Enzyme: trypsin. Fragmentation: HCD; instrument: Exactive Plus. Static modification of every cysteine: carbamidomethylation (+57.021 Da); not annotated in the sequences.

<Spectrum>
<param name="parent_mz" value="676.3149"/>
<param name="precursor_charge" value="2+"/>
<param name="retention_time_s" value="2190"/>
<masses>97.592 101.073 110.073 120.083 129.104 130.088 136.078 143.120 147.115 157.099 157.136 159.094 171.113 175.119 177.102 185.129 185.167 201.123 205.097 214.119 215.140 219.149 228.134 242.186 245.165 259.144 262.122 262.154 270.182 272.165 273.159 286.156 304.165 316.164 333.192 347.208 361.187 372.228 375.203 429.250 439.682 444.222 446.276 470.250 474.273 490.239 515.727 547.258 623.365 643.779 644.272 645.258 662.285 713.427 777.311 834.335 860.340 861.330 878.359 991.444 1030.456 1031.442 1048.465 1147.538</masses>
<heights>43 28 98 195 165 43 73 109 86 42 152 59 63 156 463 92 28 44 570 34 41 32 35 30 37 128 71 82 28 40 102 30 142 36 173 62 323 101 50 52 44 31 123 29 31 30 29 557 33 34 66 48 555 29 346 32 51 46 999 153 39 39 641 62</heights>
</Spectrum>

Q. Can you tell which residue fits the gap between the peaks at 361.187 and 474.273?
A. The gap comes to 113.086. The residue that fits is leucine or isoleucine (L/I), residue mass 113.084.

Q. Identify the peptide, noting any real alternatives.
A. GFVGITDN(deam)GNNSR
Assignment confidence: firm, 99%

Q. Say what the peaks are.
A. imm(F) (120.083); int GI (171.113); y(1) (175.119); a(2) (177.102); b(2) (205.097); int IT (215.140); y(2) (262.154); int VGI (270.182); b(3)-H2O (286.156); b(3) (304.165); a(4) (333.192); b(4) (361.187); y(8)++ (439.682); a(5) (446.276); b(5) (474.273); y(4) (490.239); y(10)-H2O++ (515.727); y(5) (547.258); y(6)-H2O (644.272); y(6)-NH3 (645.258); y(6) (662.285); y(7) (777.311); y(8)-NH3 (861.330); y(8) (878.359); y(9) (991.444); y(10)-H2O (1030.456); y(10)-NH3 (1031.442); y(10) (1048.465); y(11) (1147.538)

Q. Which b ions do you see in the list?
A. b2, b3, b4 and b5.

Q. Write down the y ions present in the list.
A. y1, y2, y4, y5, y6, y7, y8, y9, y10 and y11.

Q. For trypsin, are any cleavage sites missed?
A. None.

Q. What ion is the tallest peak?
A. The m/z 878.359 peak is y(8), meaning the last 8 residues (TDNGNNSR), charge 1+.